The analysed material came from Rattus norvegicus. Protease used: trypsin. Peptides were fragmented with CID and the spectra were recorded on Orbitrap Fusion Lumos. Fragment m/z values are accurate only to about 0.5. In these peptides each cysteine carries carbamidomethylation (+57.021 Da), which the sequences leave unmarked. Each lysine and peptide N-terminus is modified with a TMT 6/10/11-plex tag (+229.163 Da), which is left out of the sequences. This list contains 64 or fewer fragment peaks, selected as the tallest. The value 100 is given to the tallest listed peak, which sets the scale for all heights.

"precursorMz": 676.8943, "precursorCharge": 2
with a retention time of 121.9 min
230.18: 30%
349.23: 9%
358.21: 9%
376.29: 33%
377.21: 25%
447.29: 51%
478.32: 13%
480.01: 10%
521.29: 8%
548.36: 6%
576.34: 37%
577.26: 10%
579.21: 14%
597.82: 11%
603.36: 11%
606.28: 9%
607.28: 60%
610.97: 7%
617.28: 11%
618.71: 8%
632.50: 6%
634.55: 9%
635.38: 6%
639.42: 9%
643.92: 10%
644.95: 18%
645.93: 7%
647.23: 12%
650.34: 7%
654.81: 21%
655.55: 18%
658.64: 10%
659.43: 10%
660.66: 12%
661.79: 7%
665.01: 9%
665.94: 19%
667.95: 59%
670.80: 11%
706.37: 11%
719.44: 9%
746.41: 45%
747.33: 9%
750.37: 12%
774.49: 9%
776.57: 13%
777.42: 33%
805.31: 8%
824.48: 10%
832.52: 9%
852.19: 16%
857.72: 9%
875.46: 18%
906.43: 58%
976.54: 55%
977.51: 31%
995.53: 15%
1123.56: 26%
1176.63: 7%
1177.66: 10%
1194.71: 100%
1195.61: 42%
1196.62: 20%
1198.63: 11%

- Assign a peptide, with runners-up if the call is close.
  FAEEVTAK, 0.90

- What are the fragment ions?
    349.23 a(1)
  358.21 y(1)-H2O
  376.29 y(1)
  377.21 b(1)
  447.29 y(2)
  548.36 y(3)
  577.26 b(3)
  667.95 precursor-H2O++
  706.37 b(4)
  776.57 y(5)
  805.31 b(5)
  906.43 b(6)
  976.54 y(7)